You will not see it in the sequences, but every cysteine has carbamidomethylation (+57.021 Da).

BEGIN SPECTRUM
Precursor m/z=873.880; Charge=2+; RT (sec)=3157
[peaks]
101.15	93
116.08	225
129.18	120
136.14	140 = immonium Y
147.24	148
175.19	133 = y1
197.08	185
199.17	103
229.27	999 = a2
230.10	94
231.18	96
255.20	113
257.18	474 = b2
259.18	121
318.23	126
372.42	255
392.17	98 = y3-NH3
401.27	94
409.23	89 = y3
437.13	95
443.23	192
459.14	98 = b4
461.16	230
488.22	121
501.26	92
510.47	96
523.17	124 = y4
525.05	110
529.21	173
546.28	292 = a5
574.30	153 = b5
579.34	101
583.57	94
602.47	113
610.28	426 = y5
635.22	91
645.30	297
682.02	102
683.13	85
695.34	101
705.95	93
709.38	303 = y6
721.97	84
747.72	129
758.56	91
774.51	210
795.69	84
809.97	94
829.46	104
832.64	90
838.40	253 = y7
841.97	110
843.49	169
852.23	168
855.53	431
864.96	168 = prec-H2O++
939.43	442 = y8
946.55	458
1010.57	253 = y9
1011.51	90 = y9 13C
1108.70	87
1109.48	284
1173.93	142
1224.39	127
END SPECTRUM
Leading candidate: IE[Methyl]DSDYATEVSNM[Oxidation]SR 85%
Formula: C70H111N19O31S
Theoretical neutral mass: 1745.7414 Da
Share of listed intensity explained: 40%
Bonds covered: 11 of 14
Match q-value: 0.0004
Stretches of unproven order: I1-E2, D3-S4, M13-S14

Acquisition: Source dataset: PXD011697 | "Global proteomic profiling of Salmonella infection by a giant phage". Biological source: Salmonella phage SPN3US. Recorded for this sample: material: cells; medium: M9CA medium with glucose. Protein digestion was performed with trypsin. The peptides were measured on Orbitrap Fusion Lumos. Expect fragment mass errors of up to 0.5 m/z.